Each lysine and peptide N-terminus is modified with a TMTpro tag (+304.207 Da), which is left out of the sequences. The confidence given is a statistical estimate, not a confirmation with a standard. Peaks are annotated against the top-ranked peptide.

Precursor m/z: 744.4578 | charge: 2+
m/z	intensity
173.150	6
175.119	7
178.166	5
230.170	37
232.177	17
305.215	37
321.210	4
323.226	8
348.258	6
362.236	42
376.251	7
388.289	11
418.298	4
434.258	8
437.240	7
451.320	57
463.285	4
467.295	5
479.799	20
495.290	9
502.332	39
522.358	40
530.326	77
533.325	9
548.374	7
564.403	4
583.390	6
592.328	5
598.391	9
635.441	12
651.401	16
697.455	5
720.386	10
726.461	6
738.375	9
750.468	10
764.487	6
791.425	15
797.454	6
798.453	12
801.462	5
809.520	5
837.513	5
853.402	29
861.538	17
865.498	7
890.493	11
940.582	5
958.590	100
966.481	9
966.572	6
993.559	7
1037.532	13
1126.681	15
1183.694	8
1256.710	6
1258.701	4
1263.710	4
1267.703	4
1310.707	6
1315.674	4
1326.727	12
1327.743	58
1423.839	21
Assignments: y1 451.320, y2 522.358, y3 651.401, y4 764.487, y5 861.538, y6 958.590, y6(2+) 479.799, y8 1126.681, b1 362.236, b3 530.326, b6 837.513, y6-H2O 940.582, a3 502.332, a6 809.520, int. PPLE 437.240, whole tag 305.215
Call: GPAPPLEAK
Reliability: high, 99%
Close rivals: nothing close
Chemical formula: C56[13C]14H116N12[15N]4O18
Matched intensity: 51%
Protein's organism: Mus musculus
Neutral mass: 1486.901 Da
Stretches of unproven order: P2-A3

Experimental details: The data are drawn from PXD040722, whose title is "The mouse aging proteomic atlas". Derived from Mus musculus. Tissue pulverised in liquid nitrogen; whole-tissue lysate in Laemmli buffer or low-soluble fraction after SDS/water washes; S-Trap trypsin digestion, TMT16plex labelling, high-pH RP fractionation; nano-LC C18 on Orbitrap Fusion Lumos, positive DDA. Sample conditions: strain: C57BL/6J; genotype: wild type; mixed in run: ages 6, 15, 24 and 30 months. The peptides result from digestion with trypsin. Spectrometer: Orbitrap Fusion Lumos.